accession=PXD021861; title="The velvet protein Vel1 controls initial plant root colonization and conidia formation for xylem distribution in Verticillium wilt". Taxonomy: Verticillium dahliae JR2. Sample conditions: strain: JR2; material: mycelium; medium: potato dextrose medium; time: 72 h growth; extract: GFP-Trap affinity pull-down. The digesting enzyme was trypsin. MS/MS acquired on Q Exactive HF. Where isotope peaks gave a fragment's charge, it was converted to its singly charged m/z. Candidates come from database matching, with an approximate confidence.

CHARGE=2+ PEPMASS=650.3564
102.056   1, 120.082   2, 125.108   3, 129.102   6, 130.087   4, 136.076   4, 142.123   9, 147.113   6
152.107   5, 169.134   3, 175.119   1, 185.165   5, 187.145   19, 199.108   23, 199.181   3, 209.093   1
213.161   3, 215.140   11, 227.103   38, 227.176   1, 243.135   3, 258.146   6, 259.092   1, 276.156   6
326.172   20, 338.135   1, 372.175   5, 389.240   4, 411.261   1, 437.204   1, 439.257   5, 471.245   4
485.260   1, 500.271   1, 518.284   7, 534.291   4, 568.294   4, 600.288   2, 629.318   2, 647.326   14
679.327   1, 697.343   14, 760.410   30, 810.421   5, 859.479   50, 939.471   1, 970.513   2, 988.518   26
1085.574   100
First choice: LTPEVLEEIEK [confident]
Modified residues: none; Monoisotopic mass: 1298.6969 Da; Precursor mass error: +1.0 ppm; Bonds covered: 9 of 10; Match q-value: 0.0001; Stretches of unproven order: L1-T2
Matched peaks:
102.056: immonium E
129.102: y1-H2O
130.087: y1-NH3
147.113: y1
185.165: int. VL-CO
187.145: a2
199.108: int. TP
209.093: int. PE-H2O
213.161: int. VL
215.140: b2
227.103: int. PE
243.135: int. LE
258.146: y2-H2O
259.092: int. EE
276.156: y2
326.172: int. PEV
372.175: int. LEE
389.240: y3
439.257: int. PEVL
471.245: int. EVLE
485.260: int. LEEI
500.271: y4-H2O
518.284: y4
534.291: y9-H2O²⁺
568.294: int. PEVLE
629.318: y5-H2O
647.326: y5
697.343: int. PEVLEE
760.410: y6
859.479: y7
970.513: y8-H2O
988.518: y8
1085.574: y9